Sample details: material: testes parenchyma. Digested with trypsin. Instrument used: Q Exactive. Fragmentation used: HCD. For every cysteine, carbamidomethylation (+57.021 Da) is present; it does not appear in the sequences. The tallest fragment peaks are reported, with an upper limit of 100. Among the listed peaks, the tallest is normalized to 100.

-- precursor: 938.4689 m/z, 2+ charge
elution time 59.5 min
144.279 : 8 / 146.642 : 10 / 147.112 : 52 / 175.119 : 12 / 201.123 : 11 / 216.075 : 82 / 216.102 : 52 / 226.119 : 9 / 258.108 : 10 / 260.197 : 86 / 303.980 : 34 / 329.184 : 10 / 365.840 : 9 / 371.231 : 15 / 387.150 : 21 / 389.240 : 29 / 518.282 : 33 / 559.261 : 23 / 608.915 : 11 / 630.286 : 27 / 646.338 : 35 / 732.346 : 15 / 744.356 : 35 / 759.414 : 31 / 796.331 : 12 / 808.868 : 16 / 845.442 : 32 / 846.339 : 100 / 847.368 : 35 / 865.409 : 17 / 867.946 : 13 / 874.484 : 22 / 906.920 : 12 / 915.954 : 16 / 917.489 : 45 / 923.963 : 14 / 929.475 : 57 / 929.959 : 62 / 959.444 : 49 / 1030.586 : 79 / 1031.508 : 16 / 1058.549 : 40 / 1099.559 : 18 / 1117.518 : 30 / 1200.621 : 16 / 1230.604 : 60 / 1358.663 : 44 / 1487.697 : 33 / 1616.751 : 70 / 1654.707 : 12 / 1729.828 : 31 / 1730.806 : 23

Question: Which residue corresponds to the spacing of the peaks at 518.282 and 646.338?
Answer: Observed difference: 128.056. Matching residue: glutamine (Q). Residue mass: 128.059.

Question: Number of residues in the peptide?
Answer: A total of 17 residues.

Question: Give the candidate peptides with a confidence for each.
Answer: AASERDTDIASLQEELK
How sure: 0.99
Alternative assignments: none

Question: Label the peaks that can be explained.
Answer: y2 = 260.197, y9 = 1030.586, b15 = 1616.751, precursor-NH3^2+ = 929.959, b12 = 1230.604, precursor-H2O^2+ = 929.475, y1 = 147.112, b9 = 959.444, y8 = 917.489, b13 = 1358.663, y5 = 646.338, b14^2+ = 744.356, y4 = 518.282, b14 = 1487.697, b16 = 1729.828, y6 = 759.414, b11 = 1117.518, y3 = 389.240, b6 = 630.286, b11^2+ = 559.261, int QEE = 387.150, b16^2+ = 865.409, b15^2+ = 808.868, y3-H2O = 371.231, int SL = 201.123, int QE = 258.108, int SLQ = 329.184

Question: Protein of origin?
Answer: Sarcolemmal membrane-associated protein (SLMAP, E1BMC6), residues 611 to 627; the same sequence is also encoded elsewhere (other genes: 1).

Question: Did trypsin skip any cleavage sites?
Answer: Cleavage did not occur after R5; the total is 1.

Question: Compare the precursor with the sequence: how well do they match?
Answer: Computed m/z 938.4684, giving +0.6 ppm error.